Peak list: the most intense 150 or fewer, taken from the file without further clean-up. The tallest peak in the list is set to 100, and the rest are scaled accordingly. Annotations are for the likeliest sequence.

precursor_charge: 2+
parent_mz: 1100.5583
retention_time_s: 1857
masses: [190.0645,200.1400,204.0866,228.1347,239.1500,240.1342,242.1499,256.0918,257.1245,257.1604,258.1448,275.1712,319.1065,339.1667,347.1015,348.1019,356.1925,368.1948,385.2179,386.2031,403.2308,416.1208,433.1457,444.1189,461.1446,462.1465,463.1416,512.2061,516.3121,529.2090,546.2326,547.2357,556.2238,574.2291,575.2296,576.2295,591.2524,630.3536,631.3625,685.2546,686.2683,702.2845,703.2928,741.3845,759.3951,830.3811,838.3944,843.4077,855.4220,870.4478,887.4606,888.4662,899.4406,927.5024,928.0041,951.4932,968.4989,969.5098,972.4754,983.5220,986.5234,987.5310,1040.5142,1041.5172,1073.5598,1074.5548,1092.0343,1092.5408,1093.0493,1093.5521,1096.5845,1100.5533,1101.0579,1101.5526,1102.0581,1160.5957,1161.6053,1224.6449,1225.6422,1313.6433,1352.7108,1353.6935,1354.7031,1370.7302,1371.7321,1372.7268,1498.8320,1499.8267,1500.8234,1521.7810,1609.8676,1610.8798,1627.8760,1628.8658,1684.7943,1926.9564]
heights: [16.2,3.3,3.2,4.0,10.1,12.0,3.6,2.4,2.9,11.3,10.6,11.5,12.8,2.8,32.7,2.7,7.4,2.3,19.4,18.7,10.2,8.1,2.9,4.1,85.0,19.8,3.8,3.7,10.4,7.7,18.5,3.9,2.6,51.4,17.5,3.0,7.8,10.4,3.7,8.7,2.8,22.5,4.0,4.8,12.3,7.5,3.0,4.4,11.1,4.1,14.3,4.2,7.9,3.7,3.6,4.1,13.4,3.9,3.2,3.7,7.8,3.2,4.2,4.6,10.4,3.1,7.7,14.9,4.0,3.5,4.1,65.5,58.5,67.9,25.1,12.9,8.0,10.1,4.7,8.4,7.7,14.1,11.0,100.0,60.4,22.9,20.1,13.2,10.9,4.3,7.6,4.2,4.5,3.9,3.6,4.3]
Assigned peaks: 275.17: y2 | 403.23: y3 | 516.31: y4 | 630.35: y5 | 759.40: y6 | 887.46: y7 | 986.52: y8 | 1073.56: y9 | 1160.60: y10 | 1370.73: y12 | 1498.83: y13 | 927.50: y16++ | 347.10: b2 | 461.14: b3 | 574.23: b4 | 702.28: b5 | 830.38: b6 | 1040.51: b8 | 1313.64: b11 | 1684.79: b14 | 899.44: b15++ | 257.16: y2-H2O | 258.14: y2-NH3 | 385.22: y3-H2O | 386.20: y3-NH3 | 741.38: y6-H2O | 968.50: y8-H2O | 1352.71: y12-H2O | 1353.69: y12-NH3 | 1609.87: y14-NH3 | 983.52: y17-NH3++ | 444.12: b3-NH3 | 556.22: b4-H2O | 685.25: b5-NH3 | 190.06: a1 | 319.11: a2 | 433.15: a3 | 546.23: a4 | 1092.03: precursor-NH3++ | 1100.55: precursor++ | 200.14: NI-CO internal | 228.13: NI internal | 242.15: IQ internal | 257.12: QQ internal | 356.19: NIQ internal | 348.10: b2 13C | 462.15: b3 13C | 547.24: a4 13C | 575.23: b4 13C | 576.23: b4 13C2 | 631.36: y5 13C | 703.29: b5 13C | 888.47: y7 13C | 928.00: y16++ 13C | 969.51: y8-H2O 13C | 987.53: y8 13C | 1041.52: b8 13C | 1074.55: y9 13C | 1092.54: precursor-NH3++ 13C | 1093.05: precursor-NH3++ 13C2 | 1093.55: precursor-NH3++ 13C3 | 1101.06: precursor++ 13C | 1101.55: precursor++ 13C2 | 1102.06: precursor++ 13C3 | 1161.61: y10 13C | 1354.70: y12-NH3 13C | 1371.73: y12 13C | 1372.73: y12 13C2 | 1499.83: y13 13C | 1500.82: y13 13C2 | 1610.88: y14-NH3 13C
Leading candidate: [Carbamidomethyl]-C[Carbamidomethyl]ENIQKPLSSVQENIQQK
Confidence: 0.65
Alternatives: C[Carbamidomethyl]E[Carbamidomethyl]NIQKPLSSVQENIQQK (prob. 0.10); another sequence or form (prob. 0.25)
Precursor neutral mass: 2199.102 Da

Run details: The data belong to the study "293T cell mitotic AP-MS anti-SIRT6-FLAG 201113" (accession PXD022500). organism=Homo sapiens. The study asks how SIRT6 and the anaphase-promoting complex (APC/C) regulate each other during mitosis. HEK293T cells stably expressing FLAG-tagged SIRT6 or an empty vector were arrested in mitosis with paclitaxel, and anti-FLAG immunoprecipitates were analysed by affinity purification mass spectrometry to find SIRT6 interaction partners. Sample details: strain: HEK293T; material: cells; treatment: paclitaxel (mitotic arrest); time: mitosis; medium: DMEM with 10% fetal bovine serum; extract: anti-FLAG immunoprecipitation, in-gel digest. The digest was prepared with trypsin. How were the spectra acquired? On Q Exactive HF, using HCD.